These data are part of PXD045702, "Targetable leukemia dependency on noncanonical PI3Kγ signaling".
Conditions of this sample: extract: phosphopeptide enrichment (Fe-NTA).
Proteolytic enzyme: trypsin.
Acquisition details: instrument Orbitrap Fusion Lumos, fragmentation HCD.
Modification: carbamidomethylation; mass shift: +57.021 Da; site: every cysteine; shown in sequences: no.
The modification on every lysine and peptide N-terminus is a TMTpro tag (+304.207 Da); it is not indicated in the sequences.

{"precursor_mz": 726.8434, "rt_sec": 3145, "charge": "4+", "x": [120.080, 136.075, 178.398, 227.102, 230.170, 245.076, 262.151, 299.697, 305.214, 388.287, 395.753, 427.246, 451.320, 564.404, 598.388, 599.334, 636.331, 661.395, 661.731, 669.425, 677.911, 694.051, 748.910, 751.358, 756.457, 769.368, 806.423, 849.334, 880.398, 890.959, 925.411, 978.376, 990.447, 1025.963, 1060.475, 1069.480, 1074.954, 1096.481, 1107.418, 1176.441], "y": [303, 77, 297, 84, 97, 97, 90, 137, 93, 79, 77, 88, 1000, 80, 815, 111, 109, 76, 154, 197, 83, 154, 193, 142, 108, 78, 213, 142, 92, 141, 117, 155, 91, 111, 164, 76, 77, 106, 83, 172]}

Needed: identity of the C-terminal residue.
Lysine (K)

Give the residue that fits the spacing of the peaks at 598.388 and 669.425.
gap=71.037; residue=alanine (A); residue mass=71.037

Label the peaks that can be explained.
| m/z | ion |
|---|---|
| 451.320 | y1 |
| 598.388 | y2 |
| 120.080 | imm. F |
| 806.423 | y13 2+ |
| 669.425 | y3 |
| 748.910 | y12 2+ |
| 1176.441 | b7-H2O |
| 978.376 | b5 |
| 849.334 | b4 |
| 751.358 | b4-H3PO4 |
| 890.959 | y15-NH3 2+ |
| 299.697 | y2 2+ |
| 1025.963 | b17-H3PO4 2+ |
| 636.331 | b3-H3PO4 |
| 756.457 | y4 |
| 1096.481 | b7-H3PO4 |
| 245.076 | int(DE) |
| 305.214 | intact tag |
| 880.398 | b5-H3PO4 |
| 990.447 | b16-H3PO4 2+ |
| 1107.418 | b6 |
| 1074.954 | b17 2+ |
| 1069.480 | b18-H3PO4 2+ |

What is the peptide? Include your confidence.
S(ph)FDDEESVDGNRPSSAASAFK (99%)

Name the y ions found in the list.
y1, y2, y3, y4, y12 and y13.

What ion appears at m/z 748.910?
Ion y12 2+ is the peak at m/z 748.910: the last 12 residues (GNRPSSAASAFK), charge 2+.